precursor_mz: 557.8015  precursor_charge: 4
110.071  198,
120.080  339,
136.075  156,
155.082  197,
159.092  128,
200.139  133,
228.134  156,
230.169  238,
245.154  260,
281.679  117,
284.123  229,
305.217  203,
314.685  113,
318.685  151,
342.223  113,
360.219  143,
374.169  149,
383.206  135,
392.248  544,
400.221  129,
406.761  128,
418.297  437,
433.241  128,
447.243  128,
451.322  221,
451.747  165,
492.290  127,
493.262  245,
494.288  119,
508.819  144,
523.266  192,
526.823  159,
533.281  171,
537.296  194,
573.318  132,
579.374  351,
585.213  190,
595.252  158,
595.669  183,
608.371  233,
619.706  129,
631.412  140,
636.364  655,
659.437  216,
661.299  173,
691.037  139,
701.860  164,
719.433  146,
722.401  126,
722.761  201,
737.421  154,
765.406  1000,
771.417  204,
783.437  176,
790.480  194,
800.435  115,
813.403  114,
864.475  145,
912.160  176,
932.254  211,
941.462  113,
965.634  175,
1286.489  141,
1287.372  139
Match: [TMTpro]-SPFEVQVGPEAGM[Oxidation]QK[TMTpro] (confidence 99%)
Formula: C86[13C]14H160N20[15N]4O30S
Precursor error: -1.6 ppm
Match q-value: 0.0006
From protein: Filamin-B (FLNB, O75369)
Protein positions: 537-551
Fragment annotation: y1+ (451.32), y2+ (579.37), y4+ (783.44), b1+ (392.25), b3+ (636.36), b4+ (765.41), b5+ (864.48), y2-NH3++ (281.68), y4-CH4SO+ (719.43), a3+ (608.37), int(GPE) (284.12), int(PFE) (374.17), Imm-F (120.08)

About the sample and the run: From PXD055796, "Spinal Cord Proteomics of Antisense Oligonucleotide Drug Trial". Origin (species): Homo sapiens. Conditions of this sample: run type: fraction series; material: spinal cord tissue; extract: high-pH reversed-phase peptide fraction; fraction: 87. Proteins were proteolysed with trypsin. Instrument: Orbitrap Astral, HCD.